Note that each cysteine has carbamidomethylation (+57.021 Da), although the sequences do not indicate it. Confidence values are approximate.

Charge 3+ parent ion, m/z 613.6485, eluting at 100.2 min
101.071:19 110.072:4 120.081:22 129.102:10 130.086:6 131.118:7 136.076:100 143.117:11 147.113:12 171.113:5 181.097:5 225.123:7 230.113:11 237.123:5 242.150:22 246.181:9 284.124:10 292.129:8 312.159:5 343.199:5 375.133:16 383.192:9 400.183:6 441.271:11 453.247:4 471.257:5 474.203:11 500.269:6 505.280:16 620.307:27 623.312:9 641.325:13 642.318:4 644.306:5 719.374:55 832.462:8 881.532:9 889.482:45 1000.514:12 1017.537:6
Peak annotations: 101.071: imm Q; 129.102: y(1)-H2O; 130.086: y(1)-NH3; 136.076: imm Y; 143.117: GI-CO internal; 147.113: y(1); 171.113: GI internal; 225.123: b(2)-NH3; 230.113: QT internal; 242.150: b(2); 246.181: y(2); 292.129: YQ internal; 343.199: b(3); 375.133: VDC internal; 453.247: b(4)-H2O; 471.257: b(4); 474.203: VDCV internal; 500.269: y(9)-H2O^2+; 505.280: y(4); 620.307: y(5); 641.325: y(11)^2+; 719.374: y(6); 832.462: y(7); 889.482: y(8); 1000.514: y(9)-NH3; 1017.537: y(9)
Best candidate: LQTQSTYQGIVDCVVK, probability 99%
Mods: only the fixed ones
Elemental formula: C79H131N21O27S
Precursor mass error: -0.4 ppm
Matched intensity: 80%
Bond coverage: 12 of 15
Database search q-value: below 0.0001
Protein match: Solute carrier family 25 member 45 (Slc25a45, Q8CFJ7)
Position in protein: 30-45
Species: Mus musculus
Order not shown by the fragments: L1-Q2, T6-Y7, C13-V14

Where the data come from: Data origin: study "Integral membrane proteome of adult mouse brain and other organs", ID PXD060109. In terms of species, the sample is from Mus musculus. Recorded for this sample: genotype: wild type; material: intestine; extract: integral membrane fraction (carbonate-extracted); time: adult. Proteins were cut into peptides with trypsin.